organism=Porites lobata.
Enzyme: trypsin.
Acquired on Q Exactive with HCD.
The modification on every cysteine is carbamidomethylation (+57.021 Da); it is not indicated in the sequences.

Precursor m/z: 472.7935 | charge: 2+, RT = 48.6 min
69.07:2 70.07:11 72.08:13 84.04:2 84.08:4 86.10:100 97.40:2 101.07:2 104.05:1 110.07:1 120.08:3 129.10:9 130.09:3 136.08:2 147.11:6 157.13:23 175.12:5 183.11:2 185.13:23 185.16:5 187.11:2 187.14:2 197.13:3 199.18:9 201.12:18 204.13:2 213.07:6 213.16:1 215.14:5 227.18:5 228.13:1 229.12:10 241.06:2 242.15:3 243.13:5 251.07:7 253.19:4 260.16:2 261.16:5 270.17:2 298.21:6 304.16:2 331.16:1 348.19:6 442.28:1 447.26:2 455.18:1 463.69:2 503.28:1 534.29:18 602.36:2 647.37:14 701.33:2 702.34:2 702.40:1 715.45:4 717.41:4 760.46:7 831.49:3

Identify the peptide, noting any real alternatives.
LAILSVSNK
Chance of being right: 99%

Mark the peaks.
86.10 Imm-L/I, 185.13 b(2), 157.13 a(2), 534.29 y(5), 201.12 int(LS), 647.37 y(6), 72.08 Imm-V, 129.10 y(1)-H2O, 199.18 int(IL-CO), 760.46 y(7), 348.19 y(3), 298.21 b(3), 147.11 y(1), 261.16 y(2), 227.18 int(IL), 84.08 Imm-K-NH3, 831.49 y(8), 130.09 y(1)-NH3, 447.26 y(4), 183.11 int(LS-H2O), 187.11 int(SV), 331.16 y(3)-NH3

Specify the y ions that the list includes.
y1, y2, y3, y4, y5, y6, y7 and y8.

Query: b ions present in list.
b2 and b3.

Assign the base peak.
The signal at m/z 86.10 is annotated Imm-L/I: the immonium ion of leucine or isoleucine.

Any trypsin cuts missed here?
Count: 0.